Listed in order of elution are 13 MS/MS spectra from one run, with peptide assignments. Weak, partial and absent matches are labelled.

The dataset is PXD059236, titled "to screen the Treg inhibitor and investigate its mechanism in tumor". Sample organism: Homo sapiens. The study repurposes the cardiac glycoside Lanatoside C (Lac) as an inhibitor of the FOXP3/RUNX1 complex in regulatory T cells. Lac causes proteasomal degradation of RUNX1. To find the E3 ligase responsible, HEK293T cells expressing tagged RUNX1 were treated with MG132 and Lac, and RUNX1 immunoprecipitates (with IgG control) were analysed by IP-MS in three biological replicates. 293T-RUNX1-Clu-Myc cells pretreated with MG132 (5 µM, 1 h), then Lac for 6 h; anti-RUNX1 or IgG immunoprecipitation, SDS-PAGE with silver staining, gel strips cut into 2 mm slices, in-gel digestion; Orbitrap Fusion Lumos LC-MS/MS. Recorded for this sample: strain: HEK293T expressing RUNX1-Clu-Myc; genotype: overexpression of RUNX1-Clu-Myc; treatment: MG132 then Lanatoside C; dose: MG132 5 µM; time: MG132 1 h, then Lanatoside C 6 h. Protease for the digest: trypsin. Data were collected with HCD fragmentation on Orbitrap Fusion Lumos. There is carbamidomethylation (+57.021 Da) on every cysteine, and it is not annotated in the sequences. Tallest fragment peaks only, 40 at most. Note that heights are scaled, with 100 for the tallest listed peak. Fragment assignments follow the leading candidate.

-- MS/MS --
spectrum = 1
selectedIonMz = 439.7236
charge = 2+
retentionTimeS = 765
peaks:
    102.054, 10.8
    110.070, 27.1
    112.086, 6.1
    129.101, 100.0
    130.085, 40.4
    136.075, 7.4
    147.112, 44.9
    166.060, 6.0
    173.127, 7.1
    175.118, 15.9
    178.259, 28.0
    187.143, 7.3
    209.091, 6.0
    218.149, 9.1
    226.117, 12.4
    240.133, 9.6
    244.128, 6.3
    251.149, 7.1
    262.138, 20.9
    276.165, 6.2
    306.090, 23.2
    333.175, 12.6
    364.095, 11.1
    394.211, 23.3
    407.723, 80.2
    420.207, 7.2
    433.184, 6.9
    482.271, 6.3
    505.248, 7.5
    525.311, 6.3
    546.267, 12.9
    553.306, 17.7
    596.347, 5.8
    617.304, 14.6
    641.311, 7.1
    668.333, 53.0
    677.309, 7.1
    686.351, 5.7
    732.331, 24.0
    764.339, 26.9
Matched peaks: -
Possible peptides: unassigned

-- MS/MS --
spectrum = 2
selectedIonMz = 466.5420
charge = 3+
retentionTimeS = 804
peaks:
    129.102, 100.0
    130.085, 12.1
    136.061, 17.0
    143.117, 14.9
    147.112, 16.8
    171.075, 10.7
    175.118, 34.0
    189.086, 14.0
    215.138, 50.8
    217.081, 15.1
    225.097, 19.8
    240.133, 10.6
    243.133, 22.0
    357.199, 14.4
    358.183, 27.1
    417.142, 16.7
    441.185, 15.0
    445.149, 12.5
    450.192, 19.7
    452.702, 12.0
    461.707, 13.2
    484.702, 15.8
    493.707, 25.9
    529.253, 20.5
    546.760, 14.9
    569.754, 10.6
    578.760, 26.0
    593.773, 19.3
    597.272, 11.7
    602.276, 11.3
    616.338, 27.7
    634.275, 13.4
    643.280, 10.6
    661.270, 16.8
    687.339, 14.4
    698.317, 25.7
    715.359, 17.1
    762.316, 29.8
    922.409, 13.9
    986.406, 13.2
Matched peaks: -
Possible peptides: no peptide assigned

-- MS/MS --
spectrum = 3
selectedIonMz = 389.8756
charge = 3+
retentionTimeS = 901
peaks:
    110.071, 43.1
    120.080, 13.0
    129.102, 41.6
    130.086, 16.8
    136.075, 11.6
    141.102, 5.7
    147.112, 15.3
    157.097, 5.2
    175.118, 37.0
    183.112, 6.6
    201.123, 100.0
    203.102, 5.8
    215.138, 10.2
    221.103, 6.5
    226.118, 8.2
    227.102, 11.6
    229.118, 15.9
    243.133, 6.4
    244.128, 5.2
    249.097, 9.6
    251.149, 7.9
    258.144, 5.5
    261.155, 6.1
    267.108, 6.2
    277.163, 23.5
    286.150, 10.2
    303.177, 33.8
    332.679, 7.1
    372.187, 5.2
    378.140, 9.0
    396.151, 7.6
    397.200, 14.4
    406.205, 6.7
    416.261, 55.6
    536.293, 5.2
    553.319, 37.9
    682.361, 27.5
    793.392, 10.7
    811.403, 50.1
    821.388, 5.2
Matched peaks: 175.118 y1 +R, 303.177 y2 +Q, 416.261 y3 +L, 553.319 y4 +H, 277.163 y4++, 682.361 y5 +E, 811.403 y6 +E, 406.205 y6++, 244.128 b2 +KD, 286.150 y2-NH3, 536.293 y4-NH3, 332.679 y5-H2O++, 793.392 y6-H2O, 397.200 y6-H2O++, 226.118 b2-H2O, 227.102 b2-NH3, 201.123 int. DI-CO, 215.138 int. IE-CO, 229.118 int. DI, 243.133 int. IE, 249.097 int. EH-H2O, 251.149 int. HL, 267.108 int. EH, 378.140 int. EEH-H2O, 396.151 int. EEH, 110.071 imm(H)
Possible peptides:
- KDIEEHLQR | almost certain, 99%

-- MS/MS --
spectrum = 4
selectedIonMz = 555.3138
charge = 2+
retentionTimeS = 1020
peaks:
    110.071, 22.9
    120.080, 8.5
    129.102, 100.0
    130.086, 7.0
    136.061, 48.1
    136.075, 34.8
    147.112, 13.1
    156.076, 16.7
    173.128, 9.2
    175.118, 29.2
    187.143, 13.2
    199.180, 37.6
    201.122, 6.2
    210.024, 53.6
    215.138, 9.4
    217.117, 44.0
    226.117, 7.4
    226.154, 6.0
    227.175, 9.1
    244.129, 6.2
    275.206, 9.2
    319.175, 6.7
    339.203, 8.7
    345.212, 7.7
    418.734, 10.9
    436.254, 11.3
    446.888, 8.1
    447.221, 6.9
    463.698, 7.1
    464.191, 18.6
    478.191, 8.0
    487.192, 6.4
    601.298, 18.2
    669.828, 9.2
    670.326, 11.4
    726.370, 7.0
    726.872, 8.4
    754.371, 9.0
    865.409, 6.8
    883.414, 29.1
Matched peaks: -
Possible peptides: unassigned

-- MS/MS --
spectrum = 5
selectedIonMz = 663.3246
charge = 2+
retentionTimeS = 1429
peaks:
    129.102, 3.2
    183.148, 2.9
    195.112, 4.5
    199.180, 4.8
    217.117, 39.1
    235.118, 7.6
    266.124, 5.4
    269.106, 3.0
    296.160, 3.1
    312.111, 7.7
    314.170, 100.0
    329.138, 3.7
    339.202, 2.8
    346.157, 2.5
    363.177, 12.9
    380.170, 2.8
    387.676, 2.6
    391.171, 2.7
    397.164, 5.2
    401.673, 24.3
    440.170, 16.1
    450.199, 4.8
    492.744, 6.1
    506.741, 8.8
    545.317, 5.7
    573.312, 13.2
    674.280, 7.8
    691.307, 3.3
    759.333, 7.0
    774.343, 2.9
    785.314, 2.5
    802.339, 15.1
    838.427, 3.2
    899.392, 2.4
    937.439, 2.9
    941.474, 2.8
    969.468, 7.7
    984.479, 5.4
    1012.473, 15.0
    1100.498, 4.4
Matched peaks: -
Possible peptides: no reliable match

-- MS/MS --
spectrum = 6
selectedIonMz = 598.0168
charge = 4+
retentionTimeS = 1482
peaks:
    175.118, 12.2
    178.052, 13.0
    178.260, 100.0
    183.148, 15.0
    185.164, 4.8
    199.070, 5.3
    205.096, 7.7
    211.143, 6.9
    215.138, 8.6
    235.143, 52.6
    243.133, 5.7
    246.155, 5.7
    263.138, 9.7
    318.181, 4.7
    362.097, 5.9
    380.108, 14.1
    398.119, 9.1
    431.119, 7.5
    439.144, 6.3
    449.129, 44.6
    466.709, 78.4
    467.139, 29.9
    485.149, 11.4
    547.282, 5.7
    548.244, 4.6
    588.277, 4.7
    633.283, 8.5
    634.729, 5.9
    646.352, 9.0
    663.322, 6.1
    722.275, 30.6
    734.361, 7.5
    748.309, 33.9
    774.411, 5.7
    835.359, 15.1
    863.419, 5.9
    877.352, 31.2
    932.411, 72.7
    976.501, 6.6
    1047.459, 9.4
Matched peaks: 175.118 y1 +R, 547.282 y4 +DEK, 646.352 y5 +V, 774.411 y6 +Q, 877.352 b7, 634.729 b10++ +M(ox)DE
Possible peptides:
- HDKYM(ox)ADM(ox)DELFSQVDEKR | highly likely, 90%

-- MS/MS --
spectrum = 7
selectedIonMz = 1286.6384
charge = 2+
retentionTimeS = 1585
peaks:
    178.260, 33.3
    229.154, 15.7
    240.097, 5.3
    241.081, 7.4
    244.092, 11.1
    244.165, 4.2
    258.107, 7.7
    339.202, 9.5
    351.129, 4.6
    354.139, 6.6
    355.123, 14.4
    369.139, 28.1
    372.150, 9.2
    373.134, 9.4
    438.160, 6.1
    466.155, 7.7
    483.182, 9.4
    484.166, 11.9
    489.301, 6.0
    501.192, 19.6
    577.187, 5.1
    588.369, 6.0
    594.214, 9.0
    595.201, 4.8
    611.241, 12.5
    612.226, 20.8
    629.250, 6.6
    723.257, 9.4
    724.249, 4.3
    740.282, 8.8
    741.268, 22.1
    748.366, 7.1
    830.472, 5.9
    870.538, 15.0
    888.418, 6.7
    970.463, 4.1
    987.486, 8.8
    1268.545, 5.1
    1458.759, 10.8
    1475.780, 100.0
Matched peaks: -
Possible peptides: no confident match

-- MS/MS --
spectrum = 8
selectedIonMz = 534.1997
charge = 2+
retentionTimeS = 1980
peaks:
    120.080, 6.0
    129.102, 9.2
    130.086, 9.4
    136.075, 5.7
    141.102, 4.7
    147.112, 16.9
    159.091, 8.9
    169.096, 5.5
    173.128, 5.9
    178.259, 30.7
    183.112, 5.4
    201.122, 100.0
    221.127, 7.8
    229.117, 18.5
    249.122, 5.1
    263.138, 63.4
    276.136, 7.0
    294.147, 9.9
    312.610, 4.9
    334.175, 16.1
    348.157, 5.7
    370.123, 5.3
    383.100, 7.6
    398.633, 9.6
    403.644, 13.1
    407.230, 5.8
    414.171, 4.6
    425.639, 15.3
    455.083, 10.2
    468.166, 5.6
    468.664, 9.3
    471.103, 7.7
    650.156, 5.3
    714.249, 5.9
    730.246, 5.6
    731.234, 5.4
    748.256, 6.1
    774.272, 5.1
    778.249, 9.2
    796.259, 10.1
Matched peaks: -
Possible peptides: none found

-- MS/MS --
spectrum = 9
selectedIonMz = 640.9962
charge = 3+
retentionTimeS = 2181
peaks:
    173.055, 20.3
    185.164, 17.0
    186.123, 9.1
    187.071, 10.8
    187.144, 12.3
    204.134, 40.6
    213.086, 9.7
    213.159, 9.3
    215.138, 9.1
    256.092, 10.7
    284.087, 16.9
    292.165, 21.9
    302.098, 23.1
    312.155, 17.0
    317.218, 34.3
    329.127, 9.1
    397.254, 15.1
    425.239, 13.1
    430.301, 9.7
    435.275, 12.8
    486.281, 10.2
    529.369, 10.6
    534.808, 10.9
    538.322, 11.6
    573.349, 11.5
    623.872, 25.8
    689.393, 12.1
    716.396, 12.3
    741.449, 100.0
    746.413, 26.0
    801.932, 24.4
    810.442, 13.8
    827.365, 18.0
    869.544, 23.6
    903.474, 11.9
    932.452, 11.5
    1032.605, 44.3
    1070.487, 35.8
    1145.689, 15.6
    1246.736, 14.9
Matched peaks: -
Possible peptides: not identified

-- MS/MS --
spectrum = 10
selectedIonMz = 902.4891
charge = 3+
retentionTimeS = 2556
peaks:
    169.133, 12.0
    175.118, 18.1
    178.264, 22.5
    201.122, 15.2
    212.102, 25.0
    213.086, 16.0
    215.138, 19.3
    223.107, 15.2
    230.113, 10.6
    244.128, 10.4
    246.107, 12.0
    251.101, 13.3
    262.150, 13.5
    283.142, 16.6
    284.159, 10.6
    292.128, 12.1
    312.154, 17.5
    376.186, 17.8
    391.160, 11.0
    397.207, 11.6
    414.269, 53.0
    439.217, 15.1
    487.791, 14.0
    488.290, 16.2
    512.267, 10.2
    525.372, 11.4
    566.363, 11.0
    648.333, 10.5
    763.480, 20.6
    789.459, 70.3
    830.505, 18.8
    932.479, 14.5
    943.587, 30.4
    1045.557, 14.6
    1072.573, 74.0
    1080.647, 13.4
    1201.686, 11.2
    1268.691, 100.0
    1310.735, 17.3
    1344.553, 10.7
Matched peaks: 175.118 y1 +R, 830.505 y7, 943.587 y8 +L, 1080.647 y9 +H, 1310.735 y11 +TE, 439.217 b4
Possible peptides:
- (pyro)-QLVDAQKENSVSITEHLQVITTLR | highly likely, 90%

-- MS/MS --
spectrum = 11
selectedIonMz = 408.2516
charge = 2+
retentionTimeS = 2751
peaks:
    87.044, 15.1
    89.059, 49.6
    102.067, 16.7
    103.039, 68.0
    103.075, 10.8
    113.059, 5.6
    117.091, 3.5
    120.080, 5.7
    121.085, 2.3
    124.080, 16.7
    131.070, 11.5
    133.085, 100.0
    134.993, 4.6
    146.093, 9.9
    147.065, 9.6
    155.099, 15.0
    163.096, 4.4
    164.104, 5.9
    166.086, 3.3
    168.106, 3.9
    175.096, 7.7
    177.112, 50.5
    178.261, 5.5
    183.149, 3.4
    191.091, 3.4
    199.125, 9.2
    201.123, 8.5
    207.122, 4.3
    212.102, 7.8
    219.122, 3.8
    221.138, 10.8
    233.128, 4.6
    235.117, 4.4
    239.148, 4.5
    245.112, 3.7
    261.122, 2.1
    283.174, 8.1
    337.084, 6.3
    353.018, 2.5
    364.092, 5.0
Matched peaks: -
Possible peptides: no reliable match

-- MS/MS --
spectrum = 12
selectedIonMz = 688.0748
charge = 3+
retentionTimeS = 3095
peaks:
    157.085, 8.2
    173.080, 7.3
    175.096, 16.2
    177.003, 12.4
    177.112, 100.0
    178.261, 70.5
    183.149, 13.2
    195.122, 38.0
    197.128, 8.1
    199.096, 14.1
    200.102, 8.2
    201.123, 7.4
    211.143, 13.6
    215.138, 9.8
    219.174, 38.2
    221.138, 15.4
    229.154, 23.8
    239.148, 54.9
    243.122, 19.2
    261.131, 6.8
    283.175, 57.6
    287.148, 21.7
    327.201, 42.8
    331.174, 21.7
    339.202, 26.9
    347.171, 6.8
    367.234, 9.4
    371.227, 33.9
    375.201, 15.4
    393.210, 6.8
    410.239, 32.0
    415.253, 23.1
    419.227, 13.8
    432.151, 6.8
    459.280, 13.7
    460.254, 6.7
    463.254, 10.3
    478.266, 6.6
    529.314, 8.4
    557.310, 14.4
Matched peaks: -
Possible peptides: not identified

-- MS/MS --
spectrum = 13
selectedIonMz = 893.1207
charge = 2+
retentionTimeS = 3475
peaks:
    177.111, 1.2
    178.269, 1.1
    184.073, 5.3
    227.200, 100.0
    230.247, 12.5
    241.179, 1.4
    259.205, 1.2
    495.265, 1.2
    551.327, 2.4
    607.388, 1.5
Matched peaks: -
Possible peptides: no peptide assigned